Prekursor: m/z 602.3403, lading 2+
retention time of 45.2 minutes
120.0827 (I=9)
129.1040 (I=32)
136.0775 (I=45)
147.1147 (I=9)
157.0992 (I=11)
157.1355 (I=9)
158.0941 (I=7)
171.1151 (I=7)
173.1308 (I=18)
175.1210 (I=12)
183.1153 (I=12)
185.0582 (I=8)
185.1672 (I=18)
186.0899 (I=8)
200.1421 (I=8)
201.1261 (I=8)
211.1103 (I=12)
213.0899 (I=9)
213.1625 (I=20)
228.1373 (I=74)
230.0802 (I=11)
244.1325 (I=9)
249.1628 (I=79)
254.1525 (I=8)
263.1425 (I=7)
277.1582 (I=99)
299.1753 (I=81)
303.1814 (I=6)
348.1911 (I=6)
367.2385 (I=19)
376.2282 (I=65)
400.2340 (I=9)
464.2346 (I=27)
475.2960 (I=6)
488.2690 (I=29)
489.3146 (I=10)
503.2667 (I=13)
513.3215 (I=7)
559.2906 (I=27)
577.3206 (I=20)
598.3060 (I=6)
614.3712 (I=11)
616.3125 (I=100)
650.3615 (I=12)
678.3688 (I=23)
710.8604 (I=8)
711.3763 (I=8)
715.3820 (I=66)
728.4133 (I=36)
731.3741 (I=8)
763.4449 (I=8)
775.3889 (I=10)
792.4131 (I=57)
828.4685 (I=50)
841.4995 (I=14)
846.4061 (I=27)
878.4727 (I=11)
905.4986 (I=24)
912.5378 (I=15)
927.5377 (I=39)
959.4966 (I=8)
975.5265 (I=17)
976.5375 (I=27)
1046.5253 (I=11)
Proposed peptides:
  LNALNTIAM(ox)AR [99%]
Elemental formula: C50H90N16O16S
Calculated monoisotopic mass: 1202.6441 Da
Cleavages seen: 7 of 10
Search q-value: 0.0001
Precursor neutral mass: 1202.666 Da
Annotated peaks: y1-NH3 158.09 | y1 175.12 | a2 200.14 | b2-NH3 211.11 | b2 228.14 | b3 299.18 | y4-CH4SO 400.23 | y4 464.23 | y5-CH4SO 513.32 | y5 577.32 | y6-CH4SO 614.37 | y6 678.37 | y7-CH4SO 728.41 | y7-NH3 775.39 | y7 792.41 | y8-CH4SO 841.50 | y8 905.50 | y9-CH4SO 912.54 | y9 976.54
Probable second peptide in the scan: DNPDLFEVQK (2+), giving y1 147.11 | b2 230.08 | y5 650.36 | y6 763.44 | y7 878.47 | y8 975.53

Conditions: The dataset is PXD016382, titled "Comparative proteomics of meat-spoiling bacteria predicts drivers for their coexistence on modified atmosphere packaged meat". Conditions of this sample: material: bacterial cells; medium: meat simulation medium; time: exponential growth phase. Proteins were cut into peptides with trypsin. Acquisition details: instrument Q Exactive HF-X, fragmentation HCD.